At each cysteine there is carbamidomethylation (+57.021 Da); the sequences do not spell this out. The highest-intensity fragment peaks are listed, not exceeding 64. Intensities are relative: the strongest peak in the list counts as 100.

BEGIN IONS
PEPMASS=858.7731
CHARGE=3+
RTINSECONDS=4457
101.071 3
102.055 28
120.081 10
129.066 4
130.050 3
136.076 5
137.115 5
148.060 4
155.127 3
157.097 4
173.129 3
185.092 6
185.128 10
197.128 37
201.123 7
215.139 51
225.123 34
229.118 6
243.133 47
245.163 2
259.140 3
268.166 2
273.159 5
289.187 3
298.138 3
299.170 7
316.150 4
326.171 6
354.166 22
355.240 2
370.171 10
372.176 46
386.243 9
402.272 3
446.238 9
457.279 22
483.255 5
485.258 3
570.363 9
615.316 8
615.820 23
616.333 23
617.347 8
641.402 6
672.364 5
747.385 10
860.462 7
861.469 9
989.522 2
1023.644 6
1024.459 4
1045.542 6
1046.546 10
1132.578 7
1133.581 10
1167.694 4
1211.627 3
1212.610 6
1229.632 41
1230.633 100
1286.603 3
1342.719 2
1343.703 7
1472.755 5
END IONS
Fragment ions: nothing assigned
Assignment: no reliable match
Measured neutral mass: 2573.297 Da

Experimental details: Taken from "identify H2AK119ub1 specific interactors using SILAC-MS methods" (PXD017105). The biological source of the sample is Homo sapiens. The sample: strain: HEK293T; material: nuclear extract pull-down; extract: mononucleosome pull-down, in-gel digest; bait: H2AK119ub1 mononucleosome and unmodified H2A mononucleosome mixed. Enzymatic digestion was performed using trypsin. Instrument used: Q Exactive. Fragmentation used: HCD.